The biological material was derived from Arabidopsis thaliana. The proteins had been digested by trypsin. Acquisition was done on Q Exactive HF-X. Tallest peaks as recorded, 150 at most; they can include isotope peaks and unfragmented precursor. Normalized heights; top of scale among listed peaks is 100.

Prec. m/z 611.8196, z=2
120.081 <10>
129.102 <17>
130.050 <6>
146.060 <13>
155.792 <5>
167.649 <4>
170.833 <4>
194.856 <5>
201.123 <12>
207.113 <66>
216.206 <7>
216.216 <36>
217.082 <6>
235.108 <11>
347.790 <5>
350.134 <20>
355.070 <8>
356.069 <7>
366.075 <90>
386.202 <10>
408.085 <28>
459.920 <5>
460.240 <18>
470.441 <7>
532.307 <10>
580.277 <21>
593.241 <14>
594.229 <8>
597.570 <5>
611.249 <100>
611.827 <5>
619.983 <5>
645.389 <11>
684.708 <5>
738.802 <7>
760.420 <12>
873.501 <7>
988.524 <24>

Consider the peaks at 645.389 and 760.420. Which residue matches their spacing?
The residue matching the gap of 115.031 is aspartate (D), residue mass 115.027.

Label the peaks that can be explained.
120.081 = imm(F), 129.102 = y(1)-H2O, 207.113 = a(2), 235.108 = b(2), 350.134 = b(3), 386.202 = y(3)-H2O, 532.307 = y(4), 645.389 = y(5), 760.420 = y(6), 873.501 = y(7), 988.524 = y(8)

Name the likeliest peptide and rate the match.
{"SFDIDIKEQK": "high, 99%"}

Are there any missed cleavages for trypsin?
Missed sites: 1, after K7.

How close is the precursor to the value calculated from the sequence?
m/z calculated: 611.8193. Resulting error: +0.4 ppm.

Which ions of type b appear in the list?
b2 and b3.

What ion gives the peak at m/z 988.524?
mz=988.524; ion=y(8); description=the last 8 residues (DIDIKEQK), charge 1+